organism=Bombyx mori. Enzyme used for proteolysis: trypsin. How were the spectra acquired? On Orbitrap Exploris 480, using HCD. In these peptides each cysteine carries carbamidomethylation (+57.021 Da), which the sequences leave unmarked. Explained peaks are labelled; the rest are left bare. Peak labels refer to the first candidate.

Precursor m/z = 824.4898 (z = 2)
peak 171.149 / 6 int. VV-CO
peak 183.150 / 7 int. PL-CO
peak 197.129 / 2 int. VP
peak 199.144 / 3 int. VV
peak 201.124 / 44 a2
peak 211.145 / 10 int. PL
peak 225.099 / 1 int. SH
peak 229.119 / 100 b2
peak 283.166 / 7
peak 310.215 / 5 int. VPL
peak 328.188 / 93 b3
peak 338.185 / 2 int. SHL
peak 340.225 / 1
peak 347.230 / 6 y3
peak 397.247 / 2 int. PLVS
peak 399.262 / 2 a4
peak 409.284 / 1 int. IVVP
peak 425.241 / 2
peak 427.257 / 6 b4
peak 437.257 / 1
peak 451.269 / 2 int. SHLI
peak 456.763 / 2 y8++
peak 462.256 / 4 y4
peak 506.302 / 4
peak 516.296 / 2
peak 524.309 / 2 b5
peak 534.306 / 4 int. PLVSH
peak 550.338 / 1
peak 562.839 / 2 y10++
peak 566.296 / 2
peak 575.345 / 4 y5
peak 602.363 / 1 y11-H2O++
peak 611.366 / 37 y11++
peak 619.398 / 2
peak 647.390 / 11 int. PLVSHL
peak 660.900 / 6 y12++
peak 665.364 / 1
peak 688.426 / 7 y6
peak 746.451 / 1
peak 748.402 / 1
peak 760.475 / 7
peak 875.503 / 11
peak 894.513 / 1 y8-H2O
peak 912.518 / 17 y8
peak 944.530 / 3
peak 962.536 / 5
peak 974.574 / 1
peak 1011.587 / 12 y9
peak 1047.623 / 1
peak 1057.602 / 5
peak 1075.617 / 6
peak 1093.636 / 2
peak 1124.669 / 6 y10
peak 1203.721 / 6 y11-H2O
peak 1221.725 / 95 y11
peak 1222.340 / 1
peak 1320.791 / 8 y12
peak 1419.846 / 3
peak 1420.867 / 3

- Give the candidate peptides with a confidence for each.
  DIVVPLVSHLIDSLK, 0.99